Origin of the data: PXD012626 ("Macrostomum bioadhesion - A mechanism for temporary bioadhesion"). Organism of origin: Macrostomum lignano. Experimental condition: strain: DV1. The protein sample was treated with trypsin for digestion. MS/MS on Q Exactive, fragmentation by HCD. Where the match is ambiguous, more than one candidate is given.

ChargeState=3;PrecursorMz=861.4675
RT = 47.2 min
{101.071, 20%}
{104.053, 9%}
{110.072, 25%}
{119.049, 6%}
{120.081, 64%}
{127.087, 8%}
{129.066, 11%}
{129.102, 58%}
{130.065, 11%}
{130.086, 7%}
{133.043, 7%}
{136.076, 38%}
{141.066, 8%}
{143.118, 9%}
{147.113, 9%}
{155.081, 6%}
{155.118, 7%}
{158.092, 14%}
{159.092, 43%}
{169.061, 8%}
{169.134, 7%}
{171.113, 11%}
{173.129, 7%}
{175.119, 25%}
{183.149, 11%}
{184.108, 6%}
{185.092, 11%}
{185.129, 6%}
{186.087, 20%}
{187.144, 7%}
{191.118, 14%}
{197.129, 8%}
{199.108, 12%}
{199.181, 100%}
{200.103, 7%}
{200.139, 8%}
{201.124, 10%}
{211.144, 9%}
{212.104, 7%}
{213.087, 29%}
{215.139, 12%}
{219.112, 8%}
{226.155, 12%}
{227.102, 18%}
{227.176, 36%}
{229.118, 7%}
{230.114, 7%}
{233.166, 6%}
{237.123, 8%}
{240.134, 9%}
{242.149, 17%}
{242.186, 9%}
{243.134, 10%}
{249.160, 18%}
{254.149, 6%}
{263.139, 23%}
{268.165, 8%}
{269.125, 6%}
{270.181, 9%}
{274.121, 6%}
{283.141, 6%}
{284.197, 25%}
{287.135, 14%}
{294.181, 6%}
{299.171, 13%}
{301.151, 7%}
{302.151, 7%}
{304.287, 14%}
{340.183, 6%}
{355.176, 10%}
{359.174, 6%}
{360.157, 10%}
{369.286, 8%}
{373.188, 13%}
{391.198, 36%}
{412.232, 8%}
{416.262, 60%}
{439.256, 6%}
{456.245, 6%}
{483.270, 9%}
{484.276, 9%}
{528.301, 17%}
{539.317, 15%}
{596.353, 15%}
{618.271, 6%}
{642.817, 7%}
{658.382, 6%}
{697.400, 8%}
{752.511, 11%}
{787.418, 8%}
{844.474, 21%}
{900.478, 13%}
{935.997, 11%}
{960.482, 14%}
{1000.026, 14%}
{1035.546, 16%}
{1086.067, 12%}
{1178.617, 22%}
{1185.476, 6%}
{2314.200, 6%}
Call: ILGQTAQANLEETGRVLSIGDGIAR, 0.90
Mods: none
Chemical formula: C109H188N34O38
Calculated mass: 2581.3824 Da
Explained intensity: 30%
Bond coverage: 9 of 24
Order not shown by the fragments: N9-D21, G22-A24
Peaks accounted for: 175.119: y1 +R, 416.262: y4 +GIA, 900.478: y17++, 935.997: y18++ +A, 1000.026: y19++ +Q, 1035.546: y20++ +A, 1086.067: y21++ +T, 1178.617: y23++ +GQ, 227.176: b2 +IL, 284.197: b3 +G, 158.092: y1-NH3, 199.181: a2, 242.149: internal-GIA, 269.125: internal-GQT-H2O, 283.141: internal-QTA-H2O, 287.135: internal-GQT, 299.171: internal-LGQ, 301.151: internal-QTA, 101.071: imm(Q)